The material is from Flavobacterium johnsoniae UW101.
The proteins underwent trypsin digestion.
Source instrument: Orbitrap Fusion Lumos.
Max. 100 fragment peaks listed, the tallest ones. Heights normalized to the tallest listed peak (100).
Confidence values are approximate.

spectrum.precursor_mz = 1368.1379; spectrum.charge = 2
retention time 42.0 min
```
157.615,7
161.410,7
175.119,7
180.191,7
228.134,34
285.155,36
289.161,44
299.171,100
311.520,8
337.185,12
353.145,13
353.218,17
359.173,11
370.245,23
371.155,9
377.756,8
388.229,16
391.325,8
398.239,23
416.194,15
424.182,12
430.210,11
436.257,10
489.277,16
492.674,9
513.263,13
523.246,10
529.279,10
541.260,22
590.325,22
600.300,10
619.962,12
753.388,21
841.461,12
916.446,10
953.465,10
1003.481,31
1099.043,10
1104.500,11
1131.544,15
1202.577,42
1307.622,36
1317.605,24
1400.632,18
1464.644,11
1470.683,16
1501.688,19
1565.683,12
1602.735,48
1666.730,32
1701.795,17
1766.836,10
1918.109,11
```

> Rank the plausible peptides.
INAVMPDGTAVTTM[Oxidation]DAQSYYTTVGGR [99%]

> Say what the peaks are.
ion	m/z
y1	175.119
b2	228.134
internal NAV	285.155
y3	289.161
b3	299.171
a4	370.245
internal PDGT	371.155
y4	388.229
b4	398.239
internal NAVM	416.194
y5	489.277
b5	529.279
internal PDGTAV	541.260
y6	590.325
y7	753.388
y8	916.446
y9	1003.481
y10	1131.544
y11	1202.577
y12	1317.605
y13	1464.644
y14-64	1501.688
y14	1565.683
y15-64	1602.735
y15	1666.730
y16-64	1701.795

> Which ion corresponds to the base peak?
The annotation at m/z 299.171 is b3, which stands for the first 3 residues (INA), charge 1+.

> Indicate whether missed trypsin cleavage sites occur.
Zero.